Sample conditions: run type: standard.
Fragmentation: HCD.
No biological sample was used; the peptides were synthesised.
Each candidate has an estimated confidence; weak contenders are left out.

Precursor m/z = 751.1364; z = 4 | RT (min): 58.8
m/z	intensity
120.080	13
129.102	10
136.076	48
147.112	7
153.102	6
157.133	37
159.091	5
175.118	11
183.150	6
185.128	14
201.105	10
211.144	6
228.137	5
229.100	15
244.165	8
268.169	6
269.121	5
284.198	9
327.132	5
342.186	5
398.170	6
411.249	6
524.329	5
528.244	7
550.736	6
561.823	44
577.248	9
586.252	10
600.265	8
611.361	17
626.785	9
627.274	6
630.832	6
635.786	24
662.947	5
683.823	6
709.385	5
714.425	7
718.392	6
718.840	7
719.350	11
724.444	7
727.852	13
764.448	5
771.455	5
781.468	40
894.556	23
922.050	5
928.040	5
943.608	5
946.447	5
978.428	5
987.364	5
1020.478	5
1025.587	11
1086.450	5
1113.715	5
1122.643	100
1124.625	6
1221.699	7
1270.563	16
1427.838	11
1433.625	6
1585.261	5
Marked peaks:
ion	m/z
imm(Y)	136.076
a2	157.133
y1	175.118
b2	185.128
PM-CO internal	201.105
PM internal	229.100
AVL internal	284.198
YY internal	327.132
PMI internal	342.186
AYY internal	398.170
y3	411.249
y4	524.329
b10++	550.736
y10++	561.823
b11-H2O++	577.248
b11++	586.252
y5	611.361
b12-H2O++	626.785
b12-NH3++	627.274
b12++	635.786
b14-H2O++	718.840
y6	724.444
b14++	727.852
y7-NH3	764.448
y7	781.468
y8	894.556
y9	1025.587
y10	1122.643
y11	1221.699
b12	1270.563
Peptide: ALNTC[Carbamidomethyl]GSHVC[Carbamidomethyl]AVLAYYVPMIGLSIVHR
Probability correct: 99%
Elemental formula: C133H213N37O36S3
Explained intensity: 71%
Neutral mass: 3000.516 Da
Stretches of unproven order: A1-L2, N3-C10, L13-A14, V25-H26